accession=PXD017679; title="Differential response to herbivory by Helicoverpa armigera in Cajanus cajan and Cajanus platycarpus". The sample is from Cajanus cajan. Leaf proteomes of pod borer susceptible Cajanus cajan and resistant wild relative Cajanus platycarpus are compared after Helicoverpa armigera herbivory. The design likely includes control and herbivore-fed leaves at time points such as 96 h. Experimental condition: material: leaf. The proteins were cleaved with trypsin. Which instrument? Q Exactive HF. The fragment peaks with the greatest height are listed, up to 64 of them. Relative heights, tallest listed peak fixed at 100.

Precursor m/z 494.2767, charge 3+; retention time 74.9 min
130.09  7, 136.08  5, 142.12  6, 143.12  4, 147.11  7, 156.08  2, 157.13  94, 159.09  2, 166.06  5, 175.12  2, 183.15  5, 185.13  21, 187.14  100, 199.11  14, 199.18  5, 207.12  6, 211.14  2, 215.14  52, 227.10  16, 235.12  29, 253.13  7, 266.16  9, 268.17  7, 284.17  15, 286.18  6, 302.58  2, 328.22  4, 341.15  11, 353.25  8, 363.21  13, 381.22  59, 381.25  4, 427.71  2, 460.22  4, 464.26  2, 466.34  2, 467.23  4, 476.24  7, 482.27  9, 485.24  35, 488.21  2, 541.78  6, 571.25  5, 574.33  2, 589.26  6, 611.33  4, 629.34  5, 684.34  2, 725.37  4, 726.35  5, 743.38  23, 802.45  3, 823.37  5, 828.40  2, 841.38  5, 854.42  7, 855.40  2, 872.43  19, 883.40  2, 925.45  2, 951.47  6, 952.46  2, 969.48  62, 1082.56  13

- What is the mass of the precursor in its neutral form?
  Mass (neutral) 1479.808 Da, computed as (m/z − 1.00728) × 3.

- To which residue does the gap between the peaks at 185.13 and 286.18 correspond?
  That is a gap of 101.05, so it matches threonine (T) (residue mass 101.05).

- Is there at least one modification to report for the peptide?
  No.

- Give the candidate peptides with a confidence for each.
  {"AITILPENFTPHK": 0.99}

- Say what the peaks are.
  147.11 → y1
284.17 → y2
381.22 → y3
482.27 → y4
629.34 → y5
743.38 → y6
872.43 → y7
969.48 → y8
485.24 → y8(2+)
1082.56 → y9
541.78 → y9(2+)
185.13 → b2
286.18 → b3
130.09 → y1-17
266.16 → y2-18
363.21 → y3-18
464.26 → y4-18
611.33 → y5-18
725.37 → y6-18
726.35 → y6-17
854.42 → y7-18
855.40 → y7-17
427.71 → y7-18(2+)
951.47 → y8-18
952.46 → y8-17
476.24 → y8-18(2+)
268.17 → b3-18
381.25 → b4-18
157.13 → a2
183.15 → int. LP-28
187.14 → int. IT-28
199.11 → int. TP
207.12 → int. PH-28
211.14 → int. LP
215.14 → int. IT
227.10 → int. PE
235.12 → int. PH
328.22 → int. ITI
341.15 → int. PEN
460.22 → int. NFTP
488.21 → int. PENF
589.26 → int. PENFT